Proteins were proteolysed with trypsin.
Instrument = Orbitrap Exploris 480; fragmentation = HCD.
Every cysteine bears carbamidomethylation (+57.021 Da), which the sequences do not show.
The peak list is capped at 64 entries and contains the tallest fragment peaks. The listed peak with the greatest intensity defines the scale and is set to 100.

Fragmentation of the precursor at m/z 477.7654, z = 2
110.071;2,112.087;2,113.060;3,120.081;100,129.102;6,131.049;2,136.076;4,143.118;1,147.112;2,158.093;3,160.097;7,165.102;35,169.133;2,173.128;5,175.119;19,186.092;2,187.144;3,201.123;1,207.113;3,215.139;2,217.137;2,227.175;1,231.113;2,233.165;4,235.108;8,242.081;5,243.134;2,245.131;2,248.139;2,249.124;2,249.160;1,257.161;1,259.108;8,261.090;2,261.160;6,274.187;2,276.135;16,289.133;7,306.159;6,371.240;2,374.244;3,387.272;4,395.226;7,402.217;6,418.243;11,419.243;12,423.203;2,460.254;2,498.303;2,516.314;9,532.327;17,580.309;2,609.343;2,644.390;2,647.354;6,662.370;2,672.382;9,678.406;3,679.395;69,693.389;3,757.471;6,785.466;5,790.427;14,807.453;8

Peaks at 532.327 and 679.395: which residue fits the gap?
Taking the difference yields 147.068, in agreement with phenylalanine (F), residue mass 147.068.

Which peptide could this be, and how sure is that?
FQFILMR
Probability: 0.99
Could also be: none

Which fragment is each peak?
imm(R-NH3) = 112.087, imm(F) = 120.081, y1-NH3 = 158.093, y1 = 175.119, LM-CO internal = 217.137, IL internal = 227.175, FI-CO internal = 233.165, LM internal = 245.131, a2 = 248.139, b2-NH3 = 259.108, FI internal = 261.160, b2 = 276.135, y2-NH3 = 289.133, y2 = 306.159, FIL internal = 374.244, y3-NH3 = 402.217, y3 = 419.243, b3 = 423.203, y4 = 532.327, y5-NH3 = 662.370, y5 = 679.395, y6-NH3 = 790.427, y6 = 807.453
Likely co-fragmented peptide: TIRPFGLMELVR [z=3] - b2 = 215.139, y2 = 274.187, b3 = 371.240, y3 = 387.272, y4 = 516.314, y5 = 647.354, b6 = 672.382, b7 = 785.466